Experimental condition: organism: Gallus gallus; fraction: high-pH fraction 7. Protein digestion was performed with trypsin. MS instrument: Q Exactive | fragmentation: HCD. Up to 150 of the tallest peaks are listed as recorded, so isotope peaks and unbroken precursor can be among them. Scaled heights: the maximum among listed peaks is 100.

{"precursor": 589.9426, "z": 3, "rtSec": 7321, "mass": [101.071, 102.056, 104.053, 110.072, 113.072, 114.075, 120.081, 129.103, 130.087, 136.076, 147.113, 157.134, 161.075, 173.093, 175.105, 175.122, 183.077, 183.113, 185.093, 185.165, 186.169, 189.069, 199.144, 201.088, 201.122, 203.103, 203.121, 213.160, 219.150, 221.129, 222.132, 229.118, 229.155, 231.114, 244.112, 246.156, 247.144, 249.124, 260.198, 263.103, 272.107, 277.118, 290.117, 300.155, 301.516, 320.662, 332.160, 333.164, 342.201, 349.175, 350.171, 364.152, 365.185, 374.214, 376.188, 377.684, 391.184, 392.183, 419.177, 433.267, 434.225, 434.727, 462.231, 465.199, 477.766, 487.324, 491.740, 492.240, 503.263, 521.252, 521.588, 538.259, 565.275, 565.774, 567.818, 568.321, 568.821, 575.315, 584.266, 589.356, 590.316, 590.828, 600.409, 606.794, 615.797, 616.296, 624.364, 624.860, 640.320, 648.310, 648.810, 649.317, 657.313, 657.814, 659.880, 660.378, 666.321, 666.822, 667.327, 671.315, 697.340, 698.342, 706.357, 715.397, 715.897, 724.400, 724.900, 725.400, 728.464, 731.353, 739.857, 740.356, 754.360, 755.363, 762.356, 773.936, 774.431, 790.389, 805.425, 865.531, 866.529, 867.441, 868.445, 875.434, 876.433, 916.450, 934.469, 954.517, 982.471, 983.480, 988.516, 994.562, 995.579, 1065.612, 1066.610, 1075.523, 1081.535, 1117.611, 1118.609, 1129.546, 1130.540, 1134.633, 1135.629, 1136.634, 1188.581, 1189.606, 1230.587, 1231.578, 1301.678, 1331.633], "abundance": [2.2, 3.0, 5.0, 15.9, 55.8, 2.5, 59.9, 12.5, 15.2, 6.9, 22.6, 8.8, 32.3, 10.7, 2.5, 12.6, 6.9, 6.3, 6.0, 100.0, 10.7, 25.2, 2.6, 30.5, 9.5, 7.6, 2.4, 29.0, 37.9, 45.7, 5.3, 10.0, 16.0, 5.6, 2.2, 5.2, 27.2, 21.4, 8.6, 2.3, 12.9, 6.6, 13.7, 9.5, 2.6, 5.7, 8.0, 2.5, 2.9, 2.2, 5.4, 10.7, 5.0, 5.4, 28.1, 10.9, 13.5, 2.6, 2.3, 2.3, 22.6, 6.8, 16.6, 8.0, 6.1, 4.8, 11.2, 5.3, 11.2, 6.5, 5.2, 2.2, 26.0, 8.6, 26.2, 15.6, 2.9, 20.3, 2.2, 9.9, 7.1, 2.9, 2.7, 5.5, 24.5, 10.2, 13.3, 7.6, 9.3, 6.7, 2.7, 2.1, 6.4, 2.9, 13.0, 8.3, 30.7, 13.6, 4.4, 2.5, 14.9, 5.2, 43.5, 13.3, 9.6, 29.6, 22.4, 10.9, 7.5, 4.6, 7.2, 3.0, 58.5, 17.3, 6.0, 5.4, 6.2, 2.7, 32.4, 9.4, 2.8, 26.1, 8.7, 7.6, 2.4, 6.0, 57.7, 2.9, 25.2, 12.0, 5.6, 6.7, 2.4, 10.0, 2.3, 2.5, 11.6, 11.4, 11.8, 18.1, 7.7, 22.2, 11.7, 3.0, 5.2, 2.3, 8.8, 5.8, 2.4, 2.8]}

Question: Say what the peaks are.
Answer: y1 +R 175.12 | y2 +A 246.16 | y3 +Q 374.21 | y4 +E 503.26 | y5 +H 640.32 | y5++ 320.66 | y6 +G 697.34 | y6++ 349.18 | y7 +G 754.36 | y7++ 377.68 | y8 +L 867.44 | y8++ 434.23 | y9 +D 982.47 | y9++ 491.74 | y10 +F 1129.55 | y10++ 565.28 | y11 +T 1230.59 | y11++ 615.80 | y12 +T 1331.63 | y12++ 666.32 | y13++ +F 739.86 | y14++ +T 790.39 | b2 +GM 189.07 | b3 +T 290.12 | y11-H2O++ 606.79 | y12-H2O++ 657.31 | b3-H2O 272.11 | b4-H2O 419.18 | a2 161.08 | prec-NH3+++ 584.27 | internal-TFT-H2O 332.16 | internal-TFT 350.17 | internal-TFD 364.15 | internal-FDL 376.19 | internal-TTFD 465.20 | imm. Q 101.07 | imm. E 102.06 | imm. M 104.05 | imm. H 110.07 | imm. F 120.08 | internal-TFT-H2O isotope 333.16 | y8++ isotope 434.73 | y9++ isotope 492.24 | y10++ isotope 565.77 | y11++ isotope 616.30 | y12-H2O++ isotope 657.81 | y12++ isotope 666.82 | y12++ 2nd isotope 667.33 | y6 isotope 698.34 | y13++ isotope 740.36 | y7 isotope 755.36 | y8 isotope 868.45 | y9 isotope 983.48 | y10 isotope 1130.54

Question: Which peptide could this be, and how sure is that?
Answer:
- GMTFTTFDLGGHEQAR: 99%

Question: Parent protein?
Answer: Small COPII coat GTPase SAR1A (SAR1A, Q9NR31, Homo sapiens), residues 68 to 83 (other genes whose proteins hold it: 4).

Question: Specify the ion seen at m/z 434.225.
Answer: m/z 434.225 represents y8++, namely the last 8 residues (LGGHEQAR), charge 2+.